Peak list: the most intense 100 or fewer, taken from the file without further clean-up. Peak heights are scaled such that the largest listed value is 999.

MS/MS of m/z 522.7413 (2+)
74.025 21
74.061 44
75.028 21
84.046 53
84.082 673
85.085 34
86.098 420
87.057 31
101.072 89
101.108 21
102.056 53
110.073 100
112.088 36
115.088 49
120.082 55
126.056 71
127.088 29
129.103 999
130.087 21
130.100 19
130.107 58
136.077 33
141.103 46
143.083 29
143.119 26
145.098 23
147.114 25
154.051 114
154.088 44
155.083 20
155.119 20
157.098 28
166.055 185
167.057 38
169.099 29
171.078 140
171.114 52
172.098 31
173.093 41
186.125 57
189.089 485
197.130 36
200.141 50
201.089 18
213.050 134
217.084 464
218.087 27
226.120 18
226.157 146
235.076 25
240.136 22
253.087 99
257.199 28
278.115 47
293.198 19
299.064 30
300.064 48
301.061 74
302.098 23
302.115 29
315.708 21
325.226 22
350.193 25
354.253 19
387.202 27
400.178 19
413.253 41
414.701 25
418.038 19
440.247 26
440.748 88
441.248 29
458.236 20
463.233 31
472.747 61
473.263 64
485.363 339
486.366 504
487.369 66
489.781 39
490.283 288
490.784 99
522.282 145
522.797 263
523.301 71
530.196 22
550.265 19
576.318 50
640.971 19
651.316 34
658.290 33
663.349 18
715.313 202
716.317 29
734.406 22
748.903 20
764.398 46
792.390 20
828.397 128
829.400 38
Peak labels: 166.055 y1, 253.087 y2, 530.196 y4, 658.290 y5, 715.313 y6, 828.397 y7, 414.701 y7^2, 217.084 b2, 792.390 b7, 235.076 y2-H2O, 651.316 y6-CH4SO, 189.089 a2, 764.398 a7, 413.253 internal IGKN, 463.233 internal GKNY, 84.046 E-H2O immonium, 84.082 K-NH3 immonium, 86.098 L/I immonium, 87.057 N immonium, 101.108 K immonium, 102.056 E immonium, 136.077 Y immonium, 85.085 K-NH3 immonium iso1, 167.057 y1 iso1, 218.087 b2 iso1, 716.317 y6 iso1, 829.400 y7 iso1
Hits: {"SEIGKNYSM(ox)": 0.99}
Theoretical neutral mass: 1043.4594 Da
Share of listed intensity explained: 38%
Cleavages seen: 6 of 8
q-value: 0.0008
From protein: E3 SUMO-protein ligase PIAS2 (PIAS2, O75928)
Taxon: Homo sapiens
Measured neutral mass: 1043.468 Da
Stretches of unproven order: S1-E2, N6-Y7

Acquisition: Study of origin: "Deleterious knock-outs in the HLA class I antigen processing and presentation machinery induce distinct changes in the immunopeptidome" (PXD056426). Sampled organism(s): Homo sapiens. Experimental condition: strain: HAP1; material: cultured cells; extract: HLA class I immunopeptides (W6/32 immunoprecipitation). The peptides were analyzed without enzymatic digestion. Fragment spectra were generated by HCD and measured on Q Exactive HF.